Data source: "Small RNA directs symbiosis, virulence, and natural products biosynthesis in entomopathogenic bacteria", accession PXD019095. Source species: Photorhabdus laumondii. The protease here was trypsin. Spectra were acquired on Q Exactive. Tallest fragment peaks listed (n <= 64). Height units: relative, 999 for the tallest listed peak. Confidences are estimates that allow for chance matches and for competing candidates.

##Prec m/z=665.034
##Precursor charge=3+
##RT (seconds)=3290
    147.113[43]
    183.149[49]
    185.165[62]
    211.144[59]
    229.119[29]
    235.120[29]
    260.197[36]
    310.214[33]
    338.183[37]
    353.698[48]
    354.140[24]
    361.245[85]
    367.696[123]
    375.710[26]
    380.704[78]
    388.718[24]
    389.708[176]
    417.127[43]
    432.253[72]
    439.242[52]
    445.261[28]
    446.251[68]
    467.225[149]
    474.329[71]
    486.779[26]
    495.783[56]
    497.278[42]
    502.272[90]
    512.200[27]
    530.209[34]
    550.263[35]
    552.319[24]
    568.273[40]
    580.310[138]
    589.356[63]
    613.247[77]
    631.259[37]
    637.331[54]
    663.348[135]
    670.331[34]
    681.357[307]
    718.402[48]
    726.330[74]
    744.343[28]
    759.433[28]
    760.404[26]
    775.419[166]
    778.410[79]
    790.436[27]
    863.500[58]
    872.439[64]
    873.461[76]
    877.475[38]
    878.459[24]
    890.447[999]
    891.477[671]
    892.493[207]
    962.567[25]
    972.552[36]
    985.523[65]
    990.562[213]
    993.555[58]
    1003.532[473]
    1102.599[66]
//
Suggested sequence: LSHEITPLVLDGEDLTLK
Conf.: very strong
Other possibilities: none close
Theoretical neutral mass: 1992.0779 Da; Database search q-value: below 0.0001; Observed mass: 1992.080 Da; Residues whose order the peaks leave open: L1-H3
Peak labels:
ion	m/z
y1	147.113
int. PL-28	183.149
int. PL	211.144
int. LD	229.119
y2	260.197
int. PLV	310.214
b3	338.183
int. SHE	354.140
y3	361.245
b7-18^2	380.704
b7^2	389.708
int. DGED	417.127
b8^2	446.251
b4	467.225
y4	474.329
b9-18^2	486.779
b9^2	495.783
y9^2	502.272
a5	552.319
b5	580.310
y5	589.356
b6-18	663.348
b6	681.357
y6	718.402
y7	775.419
b7	778.410
y8-18	872.439
y8	890.447
a9	962.567
b9-18	972.552
y9-18	985.523
b9	990.562
y9	1003.532
y10	1102.599